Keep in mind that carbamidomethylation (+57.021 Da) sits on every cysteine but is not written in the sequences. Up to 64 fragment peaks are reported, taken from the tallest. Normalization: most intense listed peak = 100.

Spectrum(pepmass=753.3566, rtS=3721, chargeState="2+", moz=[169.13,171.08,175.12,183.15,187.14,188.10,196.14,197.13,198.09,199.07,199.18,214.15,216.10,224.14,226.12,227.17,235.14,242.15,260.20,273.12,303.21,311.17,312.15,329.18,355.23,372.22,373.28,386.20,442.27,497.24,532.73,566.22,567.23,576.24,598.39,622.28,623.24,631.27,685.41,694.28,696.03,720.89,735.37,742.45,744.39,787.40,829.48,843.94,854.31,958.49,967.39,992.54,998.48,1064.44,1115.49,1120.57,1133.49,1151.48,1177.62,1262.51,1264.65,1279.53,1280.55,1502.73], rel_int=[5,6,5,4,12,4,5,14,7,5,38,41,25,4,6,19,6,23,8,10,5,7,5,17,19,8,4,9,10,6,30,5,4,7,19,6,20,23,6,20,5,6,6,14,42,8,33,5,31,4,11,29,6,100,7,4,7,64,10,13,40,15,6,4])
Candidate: LLQSPLCAGCGSDK, very high, 99%
Mods: only the fixed ones
Theoretical neutral mass: 1504.7014 Da
Mass error: -1.8 ppm
Explained intensity: 58%
Precursor neutral mass: 1504.699 Da
Fragment ions:
566.22	y5
623.24	y6
694.28	y7
854.31	y8
967.39	y9
1064.44	y10
532.73	y10++
1151.48	y11
576.24	y11++
1279.53	y12
227.17	b2
355.23	b3
442.27	b4
567.23	y11-H2O++
1262.51	y12-NH3
631.27	y12-H2O++
199.18	a2
188.10	internal QS-CO
198.09	internal QS-H2O
214.15	internal LQ-CO
216.10	internal QS
242.15	internal LQ
311.17	internal LQS-H2O
329.18	internal LQS

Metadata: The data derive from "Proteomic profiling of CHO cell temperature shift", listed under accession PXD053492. The sample was obtained from Cricetulus griseus. Recorded for this sample: strain: CHO-K1 (monoclonal antibody producing); material: cells; medium: SFM-II; treatment: 37 °C (no shift). enzyme=trypsin. Run on Orbitrap Eclipse, fragmented with HCD.